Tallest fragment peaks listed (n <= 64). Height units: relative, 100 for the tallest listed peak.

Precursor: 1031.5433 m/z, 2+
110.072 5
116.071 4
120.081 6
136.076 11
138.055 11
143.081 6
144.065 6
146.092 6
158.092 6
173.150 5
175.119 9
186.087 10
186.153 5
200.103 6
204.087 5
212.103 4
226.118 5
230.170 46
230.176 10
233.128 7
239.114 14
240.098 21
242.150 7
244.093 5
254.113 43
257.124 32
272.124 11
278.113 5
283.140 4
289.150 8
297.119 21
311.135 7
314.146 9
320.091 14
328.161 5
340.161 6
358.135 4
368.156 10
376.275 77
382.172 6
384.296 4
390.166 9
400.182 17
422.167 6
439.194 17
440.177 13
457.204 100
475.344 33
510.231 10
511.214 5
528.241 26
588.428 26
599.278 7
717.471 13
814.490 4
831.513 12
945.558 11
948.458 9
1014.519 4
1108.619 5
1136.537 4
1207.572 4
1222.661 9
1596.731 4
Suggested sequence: [+42.0106]-TQQGAALQNYNNELVK[+229.1629]
Match probability: 99%
Could also be: -
Modified residues: acetylation on the N-terminus and a TMT 6/10/11-plex tag on K16
Theoretical neutral mass: 2061.0694 Da
Share of listed intensity explained: 73%
Backbone bonds with an ion: 14 of 15
Residues whose order the peaks leave open: L7-Q8
Labelled peaks: y1 (376.28) | y2 (475.34) | y3 (588.43) | y4 (717.47) | y5 (831.51) | y6 (945.56) | y7 (1108.62) | y8 (1222.66) | b1 (144.07) | b2 (272.12) | b3 (400.18) | b4 (457.20) | b5 (528.24) | b6 (599.28) | y5-NH3 (814.49) | b2-H2O (254.11) | b3-H2O (382.17) | b4-H2O (439.19) | b4-NH3 (440.18) | b5-H2O (510.23) | b5-NH3 (511.21) | a1 (116.07) | internal AA (143.08) | internal QG-CO (158.09) | internal QG (186.09) | internal GAA (200.10) | internal LQ (242.15) | internal NE (244.09) | internal QQ (257.12) | internal NY (278.11) | internal QQG (314.15) | internal QGAA (328.16) | internal NNE (358.14) | imm. Y (136.08) | whole tag (230.17)

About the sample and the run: The sample was taken from Homo sapiens. Sample conditions: run type: fraction series; material: cells; fraction: 2. Digestion of the proteins employed trypsin. The instrument in this experiment was Q Exactive HF; ions were fragmented by HCD.